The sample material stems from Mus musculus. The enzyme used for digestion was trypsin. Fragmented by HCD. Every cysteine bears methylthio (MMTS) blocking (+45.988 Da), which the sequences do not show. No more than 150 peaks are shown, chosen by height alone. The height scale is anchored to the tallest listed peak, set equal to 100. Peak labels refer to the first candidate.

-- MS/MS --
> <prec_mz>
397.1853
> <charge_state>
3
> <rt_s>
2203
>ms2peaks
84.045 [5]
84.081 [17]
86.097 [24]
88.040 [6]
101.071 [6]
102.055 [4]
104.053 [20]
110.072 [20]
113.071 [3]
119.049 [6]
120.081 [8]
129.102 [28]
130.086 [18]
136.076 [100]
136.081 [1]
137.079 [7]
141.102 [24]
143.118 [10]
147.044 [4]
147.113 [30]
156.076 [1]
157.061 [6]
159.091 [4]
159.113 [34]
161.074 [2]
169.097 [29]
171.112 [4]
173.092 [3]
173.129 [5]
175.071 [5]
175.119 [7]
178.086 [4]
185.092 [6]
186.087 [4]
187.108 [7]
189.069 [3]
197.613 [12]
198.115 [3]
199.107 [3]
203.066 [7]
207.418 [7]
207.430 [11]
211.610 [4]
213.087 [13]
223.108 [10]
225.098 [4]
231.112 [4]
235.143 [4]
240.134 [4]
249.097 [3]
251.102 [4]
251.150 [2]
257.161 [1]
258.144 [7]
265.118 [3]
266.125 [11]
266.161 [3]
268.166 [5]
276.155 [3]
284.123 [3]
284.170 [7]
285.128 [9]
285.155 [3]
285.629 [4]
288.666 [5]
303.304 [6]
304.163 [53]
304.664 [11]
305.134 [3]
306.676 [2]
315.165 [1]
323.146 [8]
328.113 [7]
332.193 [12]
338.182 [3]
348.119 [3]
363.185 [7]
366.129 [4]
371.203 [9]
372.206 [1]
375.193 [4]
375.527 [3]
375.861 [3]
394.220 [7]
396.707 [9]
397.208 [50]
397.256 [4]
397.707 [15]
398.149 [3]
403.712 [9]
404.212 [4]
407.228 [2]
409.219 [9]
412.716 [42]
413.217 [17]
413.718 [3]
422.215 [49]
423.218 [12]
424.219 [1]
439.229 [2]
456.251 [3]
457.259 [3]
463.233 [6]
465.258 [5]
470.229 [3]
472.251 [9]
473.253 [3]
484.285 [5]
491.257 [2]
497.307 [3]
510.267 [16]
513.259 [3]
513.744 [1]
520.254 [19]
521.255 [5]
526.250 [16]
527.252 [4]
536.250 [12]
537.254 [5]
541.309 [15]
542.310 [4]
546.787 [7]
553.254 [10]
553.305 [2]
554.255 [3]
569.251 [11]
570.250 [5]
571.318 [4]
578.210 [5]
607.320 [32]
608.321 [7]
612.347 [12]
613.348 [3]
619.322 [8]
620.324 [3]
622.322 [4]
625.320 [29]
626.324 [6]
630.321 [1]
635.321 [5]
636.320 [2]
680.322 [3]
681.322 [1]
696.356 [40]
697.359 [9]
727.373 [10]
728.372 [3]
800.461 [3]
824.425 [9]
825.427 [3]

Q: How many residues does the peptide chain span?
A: A total of 11 residues.

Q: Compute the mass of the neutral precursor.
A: From (m/z − 1.00728) × 3 we get 1188.534 Da.

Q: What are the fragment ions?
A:
84.081 → immonium K-NH3
86.097 → immonium L/I
88.040 → immonium D
110.072 → immonium H
129.102 → y_1-H2O+
130.086 → y_1-NH3+
136.076 → immonium Y
137.079 → immonium Y isotope
147.113 → y_1+
223.108 → a_2+
240.134 → internal-GLS-H2O
251.102 → b_2+
258.144 → internal-GLS
266.161 → y_2-H2O+
284.123 → internal-PDA
284.170 → y_2+
306.676 → y_6++
328.113 → internal-DPD
338.182 → internal-LSH
348.119 → b_3-H2O+
366.129 → b_3+
371.203 → y_3+
372.206 → y_3+ isotope
403.712 → y_8-H2O++
404.212 → y_8-H2O++ isotope
412.716 → y_8++
413.217 → y_8++ isotope
413.718 → y_8++ 2nd isotope
470.229 → y_9++
484.285 → y_4+
513.744 → y_10++
541.309 → y_5+
542.310 → y_5+ isotope
578.210 → b_5+
612.347 → y_6+
613.348 → y_6+ isotope
727.373 → y_7+
728.372 → y_7+ isotope
824.425 → y_8+
825.427 → y_8+ isotope

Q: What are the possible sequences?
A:
1. YSDPDAGLSHK | 0.90